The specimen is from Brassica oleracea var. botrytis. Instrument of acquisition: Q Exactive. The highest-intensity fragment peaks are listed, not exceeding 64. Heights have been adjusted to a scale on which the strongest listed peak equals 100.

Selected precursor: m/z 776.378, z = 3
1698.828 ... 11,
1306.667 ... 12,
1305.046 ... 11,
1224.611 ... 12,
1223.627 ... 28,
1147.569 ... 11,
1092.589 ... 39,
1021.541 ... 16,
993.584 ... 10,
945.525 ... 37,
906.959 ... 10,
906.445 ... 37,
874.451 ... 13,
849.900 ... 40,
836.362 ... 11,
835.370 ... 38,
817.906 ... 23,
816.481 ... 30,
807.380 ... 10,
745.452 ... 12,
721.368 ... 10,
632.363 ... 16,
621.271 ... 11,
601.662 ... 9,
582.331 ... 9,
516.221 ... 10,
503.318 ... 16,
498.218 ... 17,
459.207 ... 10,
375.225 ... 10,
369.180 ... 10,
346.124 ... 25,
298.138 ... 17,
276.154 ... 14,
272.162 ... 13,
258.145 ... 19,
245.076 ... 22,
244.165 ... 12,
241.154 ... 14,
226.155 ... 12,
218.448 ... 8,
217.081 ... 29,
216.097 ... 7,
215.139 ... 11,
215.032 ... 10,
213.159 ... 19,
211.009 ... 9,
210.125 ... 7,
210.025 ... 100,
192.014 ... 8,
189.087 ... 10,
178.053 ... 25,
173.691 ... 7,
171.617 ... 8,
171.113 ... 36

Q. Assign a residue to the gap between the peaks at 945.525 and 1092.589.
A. The difference is 147.064, which corresponds to phenylalanine (F), residue mass 147.068.

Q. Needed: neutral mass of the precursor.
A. 2326.112 Da, the result of (m/z minus 1.00728) times 3.

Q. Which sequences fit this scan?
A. GLTDELGAEAM(ox)MFEALEKVEK
Assignment confidence: 0.95

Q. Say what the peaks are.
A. 849.900 is y15++, 1092.589 is y9, 945.525 is y8, 906.445 is y16++, 171.113 is b2, 816.481 is y7, 217.081 is internal-TD, 1223.627 is y10, 346.124 is internal-TDE, 817.906 is y15-CH4SO++, 245.076 is internal-DE, 258.145 is y2-H2O, 498.218 is b5-H2O, 632.363 is y5, 503.318 is y4, 276.154 is y2, 272.162 is b3, 874.451 is y16-CH4SO++, 1306.667 is y11-CH4SO, 745.452 is y6, 244.165 is a3, 1224.611 is y10 M+1, 215.139 is internal-LT, 1698.828 is y15, 369.180 is b4-H2O, 906.959 is y16++ M+1, 375.225 is y3, 189.087 is internal-TD-CO, 721.368 is y12++, 516.221 is b5, 459.207 is internal-LTDE

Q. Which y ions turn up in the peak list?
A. y2, y3, y4, y5, y6, y7, y8, y9, y10, y12, y15 and y16.

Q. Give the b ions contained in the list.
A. b2, b3 and b5.

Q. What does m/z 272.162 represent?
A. For m/z 272.162, the assignment is b3: the first 3 residues (GLT), charge 1+.